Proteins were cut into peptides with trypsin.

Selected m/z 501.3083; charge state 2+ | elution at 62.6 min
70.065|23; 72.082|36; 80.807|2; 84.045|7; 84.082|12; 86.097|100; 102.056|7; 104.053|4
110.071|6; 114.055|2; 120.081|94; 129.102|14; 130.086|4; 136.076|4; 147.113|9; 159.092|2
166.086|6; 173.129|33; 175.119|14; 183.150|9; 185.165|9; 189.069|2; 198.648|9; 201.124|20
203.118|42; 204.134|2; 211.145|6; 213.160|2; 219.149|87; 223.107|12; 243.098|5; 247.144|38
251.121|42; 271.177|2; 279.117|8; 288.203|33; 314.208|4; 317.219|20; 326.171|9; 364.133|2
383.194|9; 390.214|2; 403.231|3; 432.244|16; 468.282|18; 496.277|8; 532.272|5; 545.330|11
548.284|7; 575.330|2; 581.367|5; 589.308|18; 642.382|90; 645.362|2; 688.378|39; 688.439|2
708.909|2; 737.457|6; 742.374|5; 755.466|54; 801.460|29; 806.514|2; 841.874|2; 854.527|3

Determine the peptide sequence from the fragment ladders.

Precursor (2+) at m/z 501.3083: neutral mass 1000.602 Da.

The y-ion series, read from the C-terminus, with a start of 19.018 (water plus a proton):
y1 147.113: +128.095 = K
y3 317.219: +170.106 = a gap that may be A + V, or G + L/I (this step gives no order)
y4 432.244: +115.025 = D
y5 545.330: +113.086 = L/I
y6 642.382: +97.052 = P
y7 755.466: +113.084 = L/I
y8 854.527: +99.061 = V
Interval from the last y ion to the full peptide (MH+): 147.08 = F

From these steps alone: FVLPLD[gap 170.106]K. Mass does not tell L from I, so L stands for either.

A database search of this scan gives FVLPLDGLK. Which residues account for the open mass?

GL accounts for the 170.106 gap (calc. 170.106).
Whole peptide: calculated 1000.596 Da, measured 1000.602.

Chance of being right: 0.90
Peak identities: 86.097 is imm L/I, 120.081 is imm F, 642.382 is y6, 219.149 is a2, 755.466 is y7, 247.144 is b2, 72.082 is imm V, 70.065 is imm P, 317.219 is y3, 432.244 is y4, 129.102 is y1-H2O, 84.082 is imm K-NH3, 545.330 is y5, 383.194 is PLDG internal, 183.150 is LP-CO internal, 326.171 is PLD internal, 147.113 is y1, 185.165 is VL-CO internal, 496.277 is PLDGL internal, 737.457 is y7-H2O, 211.145 is LP internal, 130.086 is y1-NH3, 854.527 is y8, 213.160 is VL internal
Likely interfering peptide: SLIVWDLR, charge 2, m/z 501.29; its peaks: 175.119 is y1, 201.124 is b2, 288.203 is y2, 314.208 is b3, 403.231 is y3, 589.308 is y4, 688.378 is y5, 801.460 is y6